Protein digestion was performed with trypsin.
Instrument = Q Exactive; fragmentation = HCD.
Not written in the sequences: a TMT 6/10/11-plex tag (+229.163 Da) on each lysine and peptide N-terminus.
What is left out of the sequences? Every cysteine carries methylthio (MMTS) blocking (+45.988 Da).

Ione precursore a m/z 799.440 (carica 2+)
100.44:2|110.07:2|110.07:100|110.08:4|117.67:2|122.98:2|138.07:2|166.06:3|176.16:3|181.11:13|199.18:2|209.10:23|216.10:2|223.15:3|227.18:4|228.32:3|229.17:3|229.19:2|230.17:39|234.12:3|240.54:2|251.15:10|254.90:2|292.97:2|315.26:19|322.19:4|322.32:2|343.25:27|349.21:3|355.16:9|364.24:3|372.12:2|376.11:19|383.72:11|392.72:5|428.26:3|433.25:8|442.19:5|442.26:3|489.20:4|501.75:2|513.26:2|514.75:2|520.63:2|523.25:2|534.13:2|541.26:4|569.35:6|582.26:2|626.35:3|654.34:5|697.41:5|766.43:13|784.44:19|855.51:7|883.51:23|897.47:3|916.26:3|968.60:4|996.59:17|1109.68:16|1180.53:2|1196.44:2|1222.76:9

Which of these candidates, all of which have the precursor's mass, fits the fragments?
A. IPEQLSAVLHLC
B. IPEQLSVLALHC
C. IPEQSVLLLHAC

Option C.

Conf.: 99%
Ion assignments:
y3 376.11
y4 489.20
b1 343.25
b3 569.35
b4 697.41
b5 784.44
b6 883.51
b7 996.59
b8 1109.68
b9 1222.76
b5-H2O 766.43
a1 315.26
a6 855.51
a7 968.60
int(HA-CO) 181.11
int(LL-CO) 199.18
int(HA) 209.10
int(QS) 216.10
int(LH-CO) 223.15
int(LL) 227.18
int(LH) 251.15
int(LHA) 322.19
int(PEQ) 355.16
int(LLH) 364.24
int(PEQS) 442.19
int(PEQSV) 541.26
int(PEQSVL) 654.34
imm H 110.07
intact tag 230.17